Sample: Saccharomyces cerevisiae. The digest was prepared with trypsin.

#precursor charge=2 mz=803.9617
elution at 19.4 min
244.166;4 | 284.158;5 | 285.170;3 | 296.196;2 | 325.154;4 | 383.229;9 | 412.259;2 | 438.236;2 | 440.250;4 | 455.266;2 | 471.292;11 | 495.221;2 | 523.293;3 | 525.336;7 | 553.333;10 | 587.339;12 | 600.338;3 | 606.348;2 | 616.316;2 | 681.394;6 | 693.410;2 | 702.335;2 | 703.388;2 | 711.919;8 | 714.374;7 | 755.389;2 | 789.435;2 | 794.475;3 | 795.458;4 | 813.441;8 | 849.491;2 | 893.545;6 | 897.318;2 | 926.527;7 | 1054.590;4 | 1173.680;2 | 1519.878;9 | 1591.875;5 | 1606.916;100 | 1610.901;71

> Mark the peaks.
b3 284.158
internal PVV 296.196
b4 383.229
b5 440.250
y5 471.292
a6 525.336
b6 553.333
y6 600.338
b7 681.394
y14²⁺ 711.919
y7 714.374
b8 794.475
precursor-NH3²⁺ 795.458
y8 813.441
b9 893.545
y9 926.527
y10 1054.590
y15 1519.878
precursor 1606.916

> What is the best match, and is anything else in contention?
SPVVGIQIVNEPLGGK
Estimated probability: 99%
Other possibilities: none

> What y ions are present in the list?
y5, y6, y7, y8, y9, y10, y14 and y15.

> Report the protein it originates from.
Glucan 1,3-beta-glucosidase 2 (EXG2, P52911), residues 244 to 259.